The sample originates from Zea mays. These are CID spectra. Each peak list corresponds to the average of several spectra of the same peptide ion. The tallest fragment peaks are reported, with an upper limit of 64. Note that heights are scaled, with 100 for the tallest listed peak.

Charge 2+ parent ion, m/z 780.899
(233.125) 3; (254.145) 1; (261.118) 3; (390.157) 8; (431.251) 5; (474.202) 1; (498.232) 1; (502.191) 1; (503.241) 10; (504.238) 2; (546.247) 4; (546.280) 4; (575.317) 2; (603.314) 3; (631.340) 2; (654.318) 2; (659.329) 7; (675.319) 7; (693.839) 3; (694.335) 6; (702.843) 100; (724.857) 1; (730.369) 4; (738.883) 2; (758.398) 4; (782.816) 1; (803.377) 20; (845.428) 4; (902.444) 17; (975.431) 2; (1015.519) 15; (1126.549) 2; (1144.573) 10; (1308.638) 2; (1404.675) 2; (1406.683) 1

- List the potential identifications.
  GVPYELVQEDLGNK, 99%

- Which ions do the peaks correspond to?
  233.125 (int. PY-CO), 254.145 (b3), 261.118 (int. PY), 390.157 (int. PYE), 431.251 (y4), 503.241 (int. PYEL), 504.238 (int. PYEL 13C), 546.247 (b5), 546.280 (y5), 631.340 (a6), 654.318 (y11++), 659.329 (b6), 675.319 (y6), 693.839 (y12-H2O++), 694.335 (y12-NH3++), 702.843 (y12++), 730.369 (int. PYELVQ), 758.398 (b7), 803.377 (y7), 902.444 (y8), 1126.549 (y10-H2O), 1144.573 (y10), 1404.675 (y12)

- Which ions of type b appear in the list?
  b3, b5, b6 and b7.

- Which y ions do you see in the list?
  y4, y5, y6, y7, y8, y10, y11 and y12.

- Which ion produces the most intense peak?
  The peak at m/z 702.843 belongs to y12++, i.e. the last 12 residues (PYELVQEDLGNK), charge 2+.